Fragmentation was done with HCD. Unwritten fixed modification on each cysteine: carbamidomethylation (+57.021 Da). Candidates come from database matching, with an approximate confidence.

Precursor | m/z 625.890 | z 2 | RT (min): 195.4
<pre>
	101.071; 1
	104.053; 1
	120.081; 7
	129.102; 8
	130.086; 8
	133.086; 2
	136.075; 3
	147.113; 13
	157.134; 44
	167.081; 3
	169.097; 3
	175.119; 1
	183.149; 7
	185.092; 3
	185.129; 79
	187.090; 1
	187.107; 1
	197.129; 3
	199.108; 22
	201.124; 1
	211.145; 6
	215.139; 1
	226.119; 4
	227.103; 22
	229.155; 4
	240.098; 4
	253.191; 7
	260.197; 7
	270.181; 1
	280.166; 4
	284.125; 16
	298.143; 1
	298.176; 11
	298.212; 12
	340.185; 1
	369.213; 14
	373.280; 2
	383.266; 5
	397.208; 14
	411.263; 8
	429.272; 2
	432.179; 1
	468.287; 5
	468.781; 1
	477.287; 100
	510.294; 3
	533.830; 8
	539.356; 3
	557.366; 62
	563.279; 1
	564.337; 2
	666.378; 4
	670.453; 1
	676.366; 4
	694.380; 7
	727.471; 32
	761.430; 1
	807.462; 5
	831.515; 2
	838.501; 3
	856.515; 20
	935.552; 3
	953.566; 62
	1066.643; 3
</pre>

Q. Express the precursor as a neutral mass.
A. 1249.765 Da, where the mass equals 2 times (m/z − 1.00728).

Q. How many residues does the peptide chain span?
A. The peptide is 12 residues long.

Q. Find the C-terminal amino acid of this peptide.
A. K (lysine).

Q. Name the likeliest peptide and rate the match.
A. ALLPEGIPSLLK
Posterior probability: 0.99

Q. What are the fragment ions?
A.
* 129.102 = y1-H2O
* 130.086 = y1-NH3
* 147.113 = y1
* 157.134 = a2
* 167.081 = internal PS-H2O
* 183.149 = internal LP-CO
* 185.092 = internal PS
* 185.129 = b2
* 199.108 = internal PE-CO
* 201.124 = internal SL
* 211.145 = internal LP
* 227.103 = internal PE
* 260.197 = y2
* 280.166 = internal IPS-H2O
* 284.125 = internal PEG
* 298.176 = internal IPS
* 298.212 = b3
* 340.185 = internal LPE
* 373.280 = y3
* 397.208 = internal LPEG
* 411.263 = internal IPSL
* 468.287 = y9-H2O++
* 477.287 = y9++
* 533.830 = y10++
* 539.356 = y5-H2O
* 557.366 = y5
* 670.453 = y6
* 727.471 = y7
* 838.501 = y8-H2O
* 856.515 = y8
* 935.552 = y9-H2O
* 953.566 = y9
* 1066.643 = y10